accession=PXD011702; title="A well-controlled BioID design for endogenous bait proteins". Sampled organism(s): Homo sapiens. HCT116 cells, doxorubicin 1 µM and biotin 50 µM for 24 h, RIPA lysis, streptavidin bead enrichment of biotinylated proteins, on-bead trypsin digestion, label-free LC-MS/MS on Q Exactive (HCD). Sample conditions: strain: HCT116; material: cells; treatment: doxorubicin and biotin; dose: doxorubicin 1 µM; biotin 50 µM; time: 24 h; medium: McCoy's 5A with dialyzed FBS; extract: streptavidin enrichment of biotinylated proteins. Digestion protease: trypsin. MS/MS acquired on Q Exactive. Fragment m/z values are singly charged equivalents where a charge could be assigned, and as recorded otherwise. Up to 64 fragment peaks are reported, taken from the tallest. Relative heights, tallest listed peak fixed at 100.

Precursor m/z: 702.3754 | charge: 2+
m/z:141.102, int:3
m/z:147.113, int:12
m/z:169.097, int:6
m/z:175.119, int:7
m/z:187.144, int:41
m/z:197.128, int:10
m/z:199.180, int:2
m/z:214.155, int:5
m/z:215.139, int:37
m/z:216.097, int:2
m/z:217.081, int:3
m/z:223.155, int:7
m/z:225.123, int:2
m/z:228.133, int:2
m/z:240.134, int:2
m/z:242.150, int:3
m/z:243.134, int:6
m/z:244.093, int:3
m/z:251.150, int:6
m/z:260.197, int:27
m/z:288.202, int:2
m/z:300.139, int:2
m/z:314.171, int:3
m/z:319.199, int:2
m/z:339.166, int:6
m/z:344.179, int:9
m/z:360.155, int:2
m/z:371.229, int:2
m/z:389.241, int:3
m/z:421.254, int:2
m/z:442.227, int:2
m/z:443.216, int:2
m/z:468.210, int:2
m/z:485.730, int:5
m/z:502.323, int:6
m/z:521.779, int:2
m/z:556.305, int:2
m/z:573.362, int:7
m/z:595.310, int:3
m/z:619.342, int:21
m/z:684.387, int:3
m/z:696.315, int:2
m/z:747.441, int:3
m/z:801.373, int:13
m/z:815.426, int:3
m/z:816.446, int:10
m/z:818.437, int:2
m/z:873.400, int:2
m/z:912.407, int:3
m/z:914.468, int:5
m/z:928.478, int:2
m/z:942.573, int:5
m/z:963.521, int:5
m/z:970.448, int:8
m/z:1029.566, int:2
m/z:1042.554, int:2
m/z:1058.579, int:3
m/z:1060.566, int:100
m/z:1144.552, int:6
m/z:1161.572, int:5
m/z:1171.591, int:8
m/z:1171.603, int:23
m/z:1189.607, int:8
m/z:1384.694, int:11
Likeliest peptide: TLEPSEKPFDLK
Est. probability: 99%
Elemental formula: C64H102N14O21
Calculated mass: 1402.7344 Da
Protein's organism: Homo sapiens
Peptide ends: one end was not made by the enzyme
Stretches of unproven order: T1-L2, S5-E6, P8-D10
Fragment matches:
147.11 y(1)
187.14 a(2)
197.13 b(2)-18
215.14 b(2)
217.08 SE internal
225.12 LE-18 internal
243.13 LE internal
260.20 y(2)
344.18 b(3)
360.16 PFD internal
442.23 PSEK internal
521.78 y(9)-18(2+)
595.31 y(10)(2+)
619.34 y(5)
747.44 y(6)
963.52 y(8)
1042.55 y(9)-18
1060.57 y(9)
1144.55 b(10)
1171.60 y(10)-18
1189.61 y(10)